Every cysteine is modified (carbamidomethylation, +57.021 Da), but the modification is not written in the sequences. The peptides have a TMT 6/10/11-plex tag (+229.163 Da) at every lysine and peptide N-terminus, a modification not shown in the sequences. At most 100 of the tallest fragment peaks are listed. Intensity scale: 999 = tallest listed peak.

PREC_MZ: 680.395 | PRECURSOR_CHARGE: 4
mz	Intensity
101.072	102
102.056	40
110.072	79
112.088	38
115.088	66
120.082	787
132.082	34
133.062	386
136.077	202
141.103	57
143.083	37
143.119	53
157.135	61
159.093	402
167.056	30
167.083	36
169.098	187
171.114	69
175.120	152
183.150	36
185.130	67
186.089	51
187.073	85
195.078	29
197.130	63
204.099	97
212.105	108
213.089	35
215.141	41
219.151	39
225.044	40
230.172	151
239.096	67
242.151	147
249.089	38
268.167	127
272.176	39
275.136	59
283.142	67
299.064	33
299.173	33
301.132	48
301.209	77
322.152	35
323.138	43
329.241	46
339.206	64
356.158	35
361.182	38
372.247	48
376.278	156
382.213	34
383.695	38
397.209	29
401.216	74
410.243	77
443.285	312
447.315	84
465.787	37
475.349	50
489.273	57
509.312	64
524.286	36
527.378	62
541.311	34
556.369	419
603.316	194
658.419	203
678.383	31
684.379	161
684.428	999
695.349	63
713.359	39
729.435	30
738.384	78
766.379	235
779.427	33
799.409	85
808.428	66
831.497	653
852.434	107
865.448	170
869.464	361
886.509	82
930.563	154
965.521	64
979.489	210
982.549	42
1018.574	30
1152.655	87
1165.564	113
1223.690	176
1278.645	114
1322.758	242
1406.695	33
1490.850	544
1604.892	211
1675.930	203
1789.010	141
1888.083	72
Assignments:
y1 +R: 175.120
y3 +PE: 401.216
y8: 869.464
y9 +I: 982.549
y10++ +V: 541.311
y11 +A: 1152.655
y12 +A: 1223.690
y13 +V: 1322.758
y15 +PA: 1490.850
y16 +N: 1604.892
y17 +A: 1675.930
y18 +L: 1789.010
y19 +V: 1888.083
b1 +A: 301.209
b2 +A: 372.247
b3 +A: 443.285
b4 +L: 556.369
b5 +Q: 684.428
b6 +F: 831.497
b7 +V: 930.563
y8-NH3: 852.434
y9-NH3: 965.521
int AA-CO: 115.088
int PA-CO: 141.103
int AA: 143.083
int AV-CO: 143.119
int AL-CO: 157.135
int PA: 169.098
int AV: 171.114
int AL: 185.130
int AN: 186.089
int NP: 212.105
int LQ: 242.151
int PAV: 268.167
int ANP: 283.142
int LAN: 299.173
int PAVA: 339.206
int NPAV: 382.213
int PAVAA: 410.243
int PAVAAV: 509.312
Imm-Q: 101.072
Imm-E: 102.056
Imm-R-NH3: 112.088
Imm-F: 120.082
tag ion: 230.172
Peptide matches: {"AAALQFVLANPAVAAVIPGASRPER": 0.99}
Monoisotopic mass: 2717.5544 Da | Matched intensity: 62% | Protein match: Aldo/keto reductase (H16_A1691, Q0KB05) | Organism: Cupriavidus necator | Residues whose order the peaks leave open: P11-A12, P18-R22, P23-E24

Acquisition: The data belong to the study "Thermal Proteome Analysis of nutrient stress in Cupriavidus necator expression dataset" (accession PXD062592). This one is from Cupriavidus necator H16. Conditions of this sample: strain: H16; material: cells. Cleaved with trypsin. Mass spectrometer: Q Exactive. These are deconvoluted peaks, so an ion of higher charge, the precursor included, can appear at its 1+ m/z.